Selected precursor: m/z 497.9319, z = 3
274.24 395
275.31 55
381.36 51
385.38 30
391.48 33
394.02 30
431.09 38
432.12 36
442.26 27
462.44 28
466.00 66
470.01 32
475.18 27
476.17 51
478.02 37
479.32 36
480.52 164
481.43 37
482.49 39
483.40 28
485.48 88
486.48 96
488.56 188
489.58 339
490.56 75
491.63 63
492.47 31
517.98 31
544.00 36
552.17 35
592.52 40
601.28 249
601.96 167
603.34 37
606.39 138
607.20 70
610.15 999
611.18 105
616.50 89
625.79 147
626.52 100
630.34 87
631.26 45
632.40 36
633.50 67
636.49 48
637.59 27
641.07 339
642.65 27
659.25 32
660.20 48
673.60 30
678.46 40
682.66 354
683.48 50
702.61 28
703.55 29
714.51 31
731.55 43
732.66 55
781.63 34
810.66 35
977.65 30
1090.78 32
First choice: KLFNLDKEDDVR (99%)
Modifications: none; Molecular formula: C65H106N18O22; Theoretical neutral mass: 1490.7729 Da; Cleavages seen: 6 of 11; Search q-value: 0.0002; Source protein: 40S ribosomal protein S6 (SELMODRAFT_172795, D8RMS7); Organism: Selaginella moellendorffii; Residues whose order the peaks leave open: F3-L5, E8-D10, V11-R12
Assignments: y2 = 274.24 | y5 = 633.50 | y6²⁺ = 381.36 | y10²⁺ = 625.79 | y11²⁺ = 682.66 | b5 = 616.50 | b6 = 731.55 | b10²⁺ = 610.15 | b4-H2O = 485.48 | b10-H2O²⁺ or b10-NH3²⁺ = 601.28

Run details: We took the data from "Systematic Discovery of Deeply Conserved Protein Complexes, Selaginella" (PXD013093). Source organism: Selaginella moellendorffii. Conditions of this sample: run type: fraction series; material: green tissue; extract: native protein extract, size exclusion chromatography; fraction: SEC fraction 04. The proteins were cleaved with trypsin. MS instrument: Orbitrap Fusion Lumos. Low-resolution MS/MS; allow 0.5 m/z on fragment masses.